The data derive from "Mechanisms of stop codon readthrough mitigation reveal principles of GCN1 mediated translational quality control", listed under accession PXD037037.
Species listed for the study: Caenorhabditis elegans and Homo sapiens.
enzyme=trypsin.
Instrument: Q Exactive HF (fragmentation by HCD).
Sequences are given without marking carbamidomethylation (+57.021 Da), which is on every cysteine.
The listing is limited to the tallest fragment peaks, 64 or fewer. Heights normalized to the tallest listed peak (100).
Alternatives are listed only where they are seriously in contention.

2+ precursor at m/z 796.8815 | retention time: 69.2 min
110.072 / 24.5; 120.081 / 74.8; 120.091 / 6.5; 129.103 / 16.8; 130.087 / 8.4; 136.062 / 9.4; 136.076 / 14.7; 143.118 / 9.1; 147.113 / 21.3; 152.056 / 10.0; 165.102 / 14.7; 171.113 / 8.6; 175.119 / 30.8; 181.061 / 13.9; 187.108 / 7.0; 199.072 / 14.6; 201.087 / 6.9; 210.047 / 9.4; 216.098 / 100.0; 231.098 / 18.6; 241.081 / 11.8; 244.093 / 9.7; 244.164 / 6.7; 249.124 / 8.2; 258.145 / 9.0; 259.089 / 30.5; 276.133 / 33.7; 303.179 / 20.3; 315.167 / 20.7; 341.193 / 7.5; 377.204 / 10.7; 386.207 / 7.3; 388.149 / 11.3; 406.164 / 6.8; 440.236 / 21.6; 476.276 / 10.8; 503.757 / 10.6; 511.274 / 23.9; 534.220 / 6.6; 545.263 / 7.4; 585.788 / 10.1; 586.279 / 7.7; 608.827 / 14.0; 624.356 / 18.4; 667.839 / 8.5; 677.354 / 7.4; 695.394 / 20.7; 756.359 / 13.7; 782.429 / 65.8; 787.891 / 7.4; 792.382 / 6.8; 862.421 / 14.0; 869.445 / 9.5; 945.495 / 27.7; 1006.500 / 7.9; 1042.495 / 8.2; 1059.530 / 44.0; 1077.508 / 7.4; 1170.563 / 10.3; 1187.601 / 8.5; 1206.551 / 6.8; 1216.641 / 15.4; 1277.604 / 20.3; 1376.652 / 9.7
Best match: EEFQNYSALAHQR
Confidence: 99%
Other candidates: -
PTMs: none
Formula: C69H101N21O23
Calculated monoisotopic mass: 1591.7379 Da
Error: +6.6 ppm
Intensity explained: 52%
Protein match: Transcription initiation factor TFIID subunit 5 (CELE_K09E9.3, A0A5E4LZ74)
Location: 118-130
Taxon: Caenorhabditis elegans
Order not shown by the fragments: none
Fragment ions: 110.072 [Imm-H]; 120.081 [Imm-F]; 136.076 [Imm-Y]; 175.119 [y1]; 231.098 [a2]; 241.081 [b2-18]; 259.089 [b2]; 276.133 [int FQ]; 303.179 [y2]; 388.149 [b3-18]; 406.164 [b3]; 440.236 [y3]; 511.274 [y4]; 534.220 [b4]; 585.788 [y10-17^2+]; 624.356 [y5]; 667.839 [y11^2+]; 695.394 [y6]; 782.429 [y7]; 945.495 [y8]; 1042.495 [y9-17]; 1059.530 [y9]; 1170.563 [y10-17]; 1187.601 [y10]